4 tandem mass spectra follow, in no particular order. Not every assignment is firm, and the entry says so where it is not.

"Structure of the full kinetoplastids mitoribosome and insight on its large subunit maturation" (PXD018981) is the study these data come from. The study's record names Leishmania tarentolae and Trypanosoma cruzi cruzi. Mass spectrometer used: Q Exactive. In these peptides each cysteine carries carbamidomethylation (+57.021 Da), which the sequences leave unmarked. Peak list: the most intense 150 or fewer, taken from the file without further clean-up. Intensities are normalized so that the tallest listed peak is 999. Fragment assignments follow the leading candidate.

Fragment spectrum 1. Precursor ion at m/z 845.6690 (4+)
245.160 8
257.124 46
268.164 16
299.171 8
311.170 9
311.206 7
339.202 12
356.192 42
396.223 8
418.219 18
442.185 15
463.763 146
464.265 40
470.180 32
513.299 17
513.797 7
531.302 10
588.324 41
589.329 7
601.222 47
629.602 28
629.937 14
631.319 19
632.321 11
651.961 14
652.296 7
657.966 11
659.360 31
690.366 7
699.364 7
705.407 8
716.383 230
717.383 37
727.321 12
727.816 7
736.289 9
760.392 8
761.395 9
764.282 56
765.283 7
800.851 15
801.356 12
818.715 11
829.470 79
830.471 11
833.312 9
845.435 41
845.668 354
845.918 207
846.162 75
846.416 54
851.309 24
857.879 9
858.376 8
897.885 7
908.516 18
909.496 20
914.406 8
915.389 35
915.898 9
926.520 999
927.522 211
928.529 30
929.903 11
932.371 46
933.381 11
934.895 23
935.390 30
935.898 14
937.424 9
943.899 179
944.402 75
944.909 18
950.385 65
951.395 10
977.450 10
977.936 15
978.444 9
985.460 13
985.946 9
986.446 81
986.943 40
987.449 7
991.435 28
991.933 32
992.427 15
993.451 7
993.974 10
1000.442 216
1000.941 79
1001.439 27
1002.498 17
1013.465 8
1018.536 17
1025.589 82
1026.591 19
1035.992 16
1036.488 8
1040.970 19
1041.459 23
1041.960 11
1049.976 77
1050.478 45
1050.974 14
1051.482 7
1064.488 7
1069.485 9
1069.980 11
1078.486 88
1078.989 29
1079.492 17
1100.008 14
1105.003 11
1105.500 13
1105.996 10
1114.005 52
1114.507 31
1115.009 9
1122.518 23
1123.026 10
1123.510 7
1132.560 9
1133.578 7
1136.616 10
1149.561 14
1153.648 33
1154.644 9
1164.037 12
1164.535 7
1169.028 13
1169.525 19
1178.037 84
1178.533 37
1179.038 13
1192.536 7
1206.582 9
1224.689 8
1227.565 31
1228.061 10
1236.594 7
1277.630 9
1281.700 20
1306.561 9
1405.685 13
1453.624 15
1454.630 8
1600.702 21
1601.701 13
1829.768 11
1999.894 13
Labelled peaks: none made
Candidate peptides: unknown
Precursor neutral mass: 3378.647 Da

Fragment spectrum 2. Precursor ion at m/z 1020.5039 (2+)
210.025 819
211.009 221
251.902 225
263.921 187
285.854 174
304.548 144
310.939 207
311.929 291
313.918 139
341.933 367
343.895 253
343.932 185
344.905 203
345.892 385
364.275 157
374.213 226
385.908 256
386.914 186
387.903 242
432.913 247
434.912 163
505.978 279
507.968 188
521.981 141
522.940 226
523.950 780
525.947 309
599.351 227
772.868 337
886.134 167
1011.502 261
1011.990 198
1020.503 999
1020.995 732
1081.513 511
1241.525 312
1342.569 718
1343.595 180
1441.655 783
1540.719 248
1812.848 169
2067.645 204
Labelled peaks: none made
Candidate peptides: unidentified
Precursor neutral mass: 2038.993 Da

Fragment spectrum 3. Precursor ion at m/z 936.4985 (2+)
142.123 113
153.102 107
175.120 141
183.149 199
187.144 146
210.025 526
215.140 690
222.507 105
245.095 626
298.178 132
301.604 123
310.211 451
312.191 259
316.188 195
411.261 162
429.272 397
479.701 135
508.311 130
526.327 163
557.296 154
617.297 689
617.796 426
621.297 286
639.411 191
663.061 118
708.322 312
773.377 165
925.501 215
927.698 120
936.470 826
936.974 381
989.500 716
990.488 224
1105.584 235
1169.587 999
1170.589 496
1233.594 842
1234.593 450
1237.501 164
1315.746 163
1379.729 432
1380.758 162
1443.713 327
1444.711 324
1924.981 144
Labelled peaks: none made
Candidate peptides: no confident match
Precursor neutral mass: 1870.982 Da

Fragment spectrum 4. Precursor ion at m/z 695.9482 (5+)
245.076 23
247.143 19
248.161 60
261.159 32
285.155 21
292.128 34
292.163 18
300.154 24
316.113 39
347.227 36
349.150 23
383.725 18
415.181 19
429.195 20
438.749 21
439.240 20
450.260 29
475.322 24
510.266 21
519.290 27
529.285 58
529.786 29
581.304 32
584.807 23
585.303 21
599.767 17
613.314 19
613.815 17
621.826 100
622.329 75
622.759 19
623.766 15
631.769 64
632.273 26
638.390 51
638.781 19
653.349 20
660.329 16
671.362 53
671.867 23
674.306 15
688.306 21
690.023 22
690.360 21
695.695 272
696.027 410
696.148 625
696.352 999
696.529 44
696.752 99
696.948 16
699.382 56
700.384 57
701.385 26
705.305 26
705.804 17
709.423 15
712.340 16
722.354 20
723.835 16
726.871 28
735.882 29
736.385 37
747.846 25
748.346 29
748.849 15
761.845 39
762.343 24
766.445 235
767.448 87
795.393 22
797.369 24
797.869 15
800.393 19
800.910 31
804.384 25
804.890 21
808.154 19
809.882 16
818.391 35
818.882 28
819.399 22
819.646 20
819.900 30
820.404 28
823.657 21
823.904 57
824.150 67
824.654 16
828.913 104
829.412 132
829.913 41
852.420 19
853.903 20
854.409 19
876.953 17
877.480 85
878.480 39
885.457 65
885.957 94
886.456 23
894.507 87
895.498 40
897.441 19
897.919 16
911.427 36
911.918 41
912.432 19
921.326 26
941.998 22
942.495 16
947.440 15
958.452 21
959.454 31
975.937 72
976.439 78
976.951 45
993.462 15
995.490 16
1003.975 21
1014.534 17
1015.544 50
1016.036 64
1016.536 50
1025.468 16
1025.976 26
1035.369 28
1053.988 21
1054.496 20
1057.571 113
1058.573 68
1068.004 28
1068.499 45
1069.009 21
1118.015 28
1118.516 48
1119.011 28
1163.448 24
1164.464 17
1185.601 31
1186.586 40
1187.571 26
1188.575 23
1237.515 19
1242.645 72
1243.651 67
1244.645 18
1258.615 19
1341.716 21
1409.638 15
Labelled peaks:
- 245.076: int(DE)
- 247.143: int(VF)
- 248.161: y(2)
- 261.159: int(FI)
- 285.155: int(VGQ)
- 292.128: int(QY)
- 292.163: int(YK)
- 300.154: b(3)
- 316.113: int(GEE)
- 347.227: y(3)
- 349.150: int(GQY)
- 383.725: y(7)²⁺
- 415.181: int(GEEV)
- 429.195: b(4)
- 438.749: y(8)-H2O²⁺
- 439.240: y(8)-NH3²⁺
- 475.322: y(4)
- 529.285: y(9)²⁺
- 529.786: y(9)²⁺ iso1
- 584.807: y(10)-NH3²⁺
- 585.303: y(10)-NH3²⁺ iso1
- 613.314: y(11)-NH3²⁺
- 613.815: y(11)-NH3²⁺ iso1
- 621.826: y(11)²⁺
- 622.329: y(11)²⁺ iso1
- 638.390: y(5)
- 671.362: y(12)²⁺
- 671.867: y(12)²⁺ iso1
- 674.306: b(11)²⁺
- 709.423: y(6)
- 712.340: b(18)³⁺
- 723.835: b(12)²⁺
- 726.871: y(13)-H2O²⁺
- 735.882: y(13)²⁺
- 736.385: y(13)²⁺ iso1
- 766.445: y(7)
- 767.448: y(7) iso1
- 797.369: b(13)²⁺
- 797.869: b(13)²⁺ iso1
- 800.393: y(14)²⁺
- 819.900: y(15)-H2O²⁺
- 820.404: y(15)-H2O²⁺ iso1
- 828.913: y(15)²⁺
- 829.412: y(15)²⁺ iso1
- 829.913: y(15)²⁺ iso2
- 853.903: b(14)²⁺
- 854.409: b(14)²⁺ iso1
- 876.953: y(16)-NH3²⁺
- 877.480: y(8)-NH3
- 878.480: y(8)-NH3 iso1
- 885.457: y(16)²⁺
- 885.957: y(16)²⁺ iso1
- 886.456: y(16)²⁺ iso2
- 894.507: y(8)
- 895.498: y(8) iso1
- 941.998: y(17)²⁺
- 942.495: y(17)²⁺ iso1
- 1015.544: y(18)²⁺
- 1016.036: y(18)²⁺ iso1
- 1016.536: y(18)²⁺ iso2
- 1057.571: y(9)
- 1058.573: y(9) iso1
- 1068.004: b(18)²⁺
- 1068.499: b(18)²⁺ iso1
- 1069.009: b(18)²⁺ iso2
- 1185.601: y(10)
- 1186.586: y(10) iso1
- 1187.571: y(10) iso2
- 1188.575: y(10) iso3
- 1242.645: y(11)
- 1243.651: y(11) iso1
- 1244.645: y(11) iso2
- 1341.716: y(12)
Candidate peptides:
1. ALDEEM(ox)ERDNKVFILGEEVGQYQGAYKVTK, probability 99%
Mods: oxidation on M6
Backbone bonds with an ion: 20 of 29
Precursor neutral mass: 3474.705 Da